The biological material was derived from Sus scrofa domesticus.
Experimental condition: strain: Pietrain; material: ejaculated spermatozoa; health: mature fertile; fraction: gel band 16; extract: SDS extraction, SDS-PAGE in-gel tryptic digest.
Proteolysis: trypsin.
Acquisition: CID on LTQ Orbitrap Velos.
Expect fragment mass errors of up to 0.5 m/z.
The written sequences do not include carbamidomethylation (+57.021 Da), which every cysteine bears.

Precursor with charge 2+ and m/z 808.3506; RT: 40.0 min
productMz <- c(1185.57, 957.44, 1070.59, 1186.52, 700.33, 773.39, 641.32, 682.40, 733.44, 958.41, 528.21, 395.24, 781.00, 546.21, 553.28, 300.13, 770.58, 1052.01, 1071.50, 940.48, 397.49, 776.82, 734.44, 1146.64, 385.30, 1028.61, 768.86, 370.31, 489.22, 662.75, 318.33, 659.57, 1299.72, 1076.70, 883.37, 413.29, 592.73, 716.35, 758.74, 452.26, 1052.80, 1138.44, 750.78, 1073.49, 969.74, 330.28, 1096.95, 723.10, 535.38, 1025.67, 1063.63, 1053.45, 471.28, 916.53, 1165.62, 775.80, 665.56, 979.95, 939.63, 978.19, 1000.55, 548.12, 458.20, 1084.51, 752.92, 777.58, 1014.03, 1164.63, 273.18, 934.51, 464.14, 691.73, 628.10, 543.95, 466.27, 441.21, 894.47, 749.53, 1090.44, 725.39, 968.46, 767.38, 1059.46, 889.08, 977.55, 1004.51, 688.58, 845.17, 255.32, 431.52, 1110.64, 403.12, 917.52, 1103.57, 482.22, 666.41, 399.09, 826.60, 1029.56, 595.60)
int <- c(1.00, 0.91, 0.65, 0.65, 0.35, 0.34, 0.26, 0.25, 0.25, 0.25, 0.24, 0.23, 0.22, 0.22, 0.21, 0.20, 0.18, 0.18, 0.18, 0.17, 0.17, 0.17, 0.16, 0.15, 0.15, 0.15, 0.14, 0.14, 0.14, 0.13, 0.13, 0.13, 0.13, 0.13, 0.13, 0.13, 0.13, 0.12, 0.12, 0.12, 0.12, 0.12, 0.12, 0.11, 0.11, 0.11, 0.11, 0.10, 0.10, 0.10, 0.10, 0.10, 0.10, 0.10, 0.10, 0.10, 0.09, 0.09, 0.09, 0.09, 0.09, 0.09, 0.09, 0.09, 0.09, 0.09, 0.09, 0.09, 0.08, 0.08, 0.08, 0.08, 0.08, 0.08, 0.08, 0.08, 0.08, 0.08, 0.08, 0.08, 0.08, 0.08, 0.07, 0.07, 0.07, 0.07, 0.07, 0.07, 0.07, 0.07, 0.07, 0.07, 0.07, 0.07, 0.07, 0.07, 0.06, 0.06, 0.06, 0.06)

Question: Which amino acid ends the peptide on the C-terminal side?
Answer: K, lysine.

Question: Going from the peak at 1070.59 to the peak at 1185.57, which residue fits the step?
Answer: Subtraction gives 114.98, which matches the residue mass of aspartate (D) (115.03).

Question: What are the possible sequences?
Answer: TDTIDLCDETGTM[Oxidation]K, probability 90%

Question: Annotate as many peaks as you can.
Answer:
300.13  b3-H2O
318.33  b3
395.24  y3
413.29  b4-H2O
452.26  y4
528.21  b5-H2O
546.21  b5
553.28  y5
682.40  y6
700.33  y12 2+
916.53  b8-H2O
917.52  b8-H2O M+1
934.51  b8
957.44  y8
958.41  y8 M+1
1053.45  y9-NH3
1063.63  b9
1070.59  y9
1071.50  y9 M+1
1164.63  b10
1185.57  y10
1186.52  y10 M+1

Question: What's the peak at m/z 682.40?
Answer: The peak at m/z 682.40 comes from y6, that is, the last 6 residues (ETGTMK), charge 1+.